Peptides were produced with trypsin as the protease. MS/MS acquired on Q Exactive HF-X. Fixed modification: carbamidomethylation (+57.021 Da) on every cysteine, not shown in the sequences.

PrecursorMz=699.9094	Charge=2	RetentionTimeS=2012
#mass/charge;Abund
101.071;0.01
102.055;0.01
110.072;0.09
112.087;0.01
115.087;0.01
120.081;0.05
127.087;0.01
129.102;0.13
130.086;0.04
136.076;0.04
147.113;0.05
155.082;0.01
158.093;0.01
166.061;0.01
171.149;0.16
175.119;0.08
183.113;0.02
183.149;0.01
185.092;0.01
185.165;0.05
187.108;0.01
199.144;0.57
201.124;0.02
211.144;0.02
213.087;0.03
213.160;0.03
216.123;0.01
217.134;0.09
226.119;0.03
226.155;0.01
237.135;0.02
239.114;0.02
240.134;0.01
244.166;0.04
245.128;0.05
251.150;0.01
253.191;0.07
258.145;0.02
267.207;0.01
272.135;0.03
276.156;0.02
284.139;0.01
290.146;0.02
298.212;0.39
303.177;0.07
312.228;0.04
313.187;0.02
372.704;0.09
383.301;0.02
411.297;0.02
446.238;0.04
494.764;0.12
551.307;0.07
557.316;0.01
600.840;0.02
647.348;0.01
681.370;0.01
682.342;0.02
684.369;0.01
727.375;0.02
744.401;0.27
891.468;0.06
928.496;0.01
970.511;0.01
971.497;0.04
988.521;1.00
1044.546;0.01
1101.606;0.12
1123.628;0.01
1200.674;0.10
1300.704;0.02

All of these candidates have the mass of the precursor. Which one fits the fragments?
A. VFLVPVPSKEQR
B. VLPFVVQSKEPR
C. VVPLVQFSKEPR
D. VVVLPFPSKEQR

The peptide is VVVLPFPSKEQR (D).

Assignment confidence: 99%
Explained peaks:
imm(Q) 101.071
imm(E) 102.055
imm(R-NH3) 112.087
imm(F) 120.081
y1-NH3 158.093
a2 171.149
y1 175.119
internal LP-CO 183.149
internal PS 185.092
internal VL-CO 185.165
b2 199.144
internal LP 211.144
internal VL 213.160
internal PF-CO 217.134
internal KE-H2O 240.134
internal PF 245.128
internal KE 258.145
b3 298.212
y2 303.177
internal VVL 312.228
internal PSK 313.187
y6++ 372.704
a4 383.301
b4 411.297
y7++ 446.238
y8++ 494.764
y9++ 551.307
y10++ 600.840
y5 647.348
y6-NH3 727.375
y6 744.401
y7 891.468
y8-H2O 970.511
y8-NH3 971.497
y8 988.521
y9 1101.606
y10 1200.674